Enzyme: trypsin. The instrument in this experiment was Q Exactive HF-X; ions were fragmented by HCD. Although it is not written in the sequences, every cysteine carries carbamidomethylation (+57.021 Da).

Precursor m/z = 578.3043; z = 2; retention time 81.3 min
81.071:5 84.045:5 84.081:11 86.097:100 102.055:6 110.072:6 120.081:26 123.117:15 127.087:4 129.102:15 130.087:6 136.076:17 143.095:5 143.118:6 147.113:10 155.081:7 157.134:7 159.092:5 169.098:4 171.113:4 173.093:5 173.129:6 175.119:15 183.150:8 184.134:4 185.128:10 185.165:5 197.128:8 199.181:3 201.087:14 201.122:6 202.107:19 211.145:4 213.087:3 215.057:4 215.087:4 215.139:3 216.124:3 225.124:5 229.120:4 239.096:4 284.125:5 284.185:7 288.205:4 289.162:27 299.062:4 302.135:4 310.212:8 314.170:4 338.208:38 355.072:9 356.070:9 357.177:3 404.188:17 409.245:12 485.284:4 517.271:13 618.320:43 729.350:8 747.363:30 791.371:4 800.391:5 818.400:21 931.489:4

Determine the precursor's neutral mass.
1154.594 Da, found by subtracting 1.00728 from the m/z and multiplying the difference by 2.

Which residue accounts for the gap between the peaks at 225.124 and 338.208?
The difference is 113.084, which corresponds to leucine or isoleucine (L/I), residue mass 113.084.

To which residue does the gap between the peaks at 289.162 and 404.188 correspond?
Here the gap is 115.026, a match for aspartate (D) with its residue mass of 115.027.

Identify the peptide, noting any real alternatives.
  [-17.0265]-QLLAETLDGGR (0.99)

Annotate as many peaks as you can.
  84.045 a1
  86.097 immonium L/I
  102.055 immonium E
  157.134 internal LA-CO
  173.093 internal AE-CO
  175.119 y1
  185.128 internal LA
  197.128 a2
  201.087 internal AE
  201.122 internal LD-CO
  215.139 internal TL
  225.124 b2
  229.120 internal LD
  284.125 internal AET-H2O
  289.162 y3
  302.135 internal AET
  310.212 a3
  314.170 internal LAE
  338.208 b3
  404.188 y4
  409.245 b4
  517.271 y5
  618.320 y6
  729.350 y7-H2O
  747.363 y7
  800.391 y8-H2O
  818.400 y8
  931.489 y9

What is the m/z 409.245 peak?
The ion b4 accounts for m/z 409.245: the first 4 residues (QLLA), charge 1+.

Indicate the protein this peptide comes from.
Cyclic nucleotide-binding protein (Esi_0113_0038, D8LD37), residues 410 to 420 (shared; other genes: 1).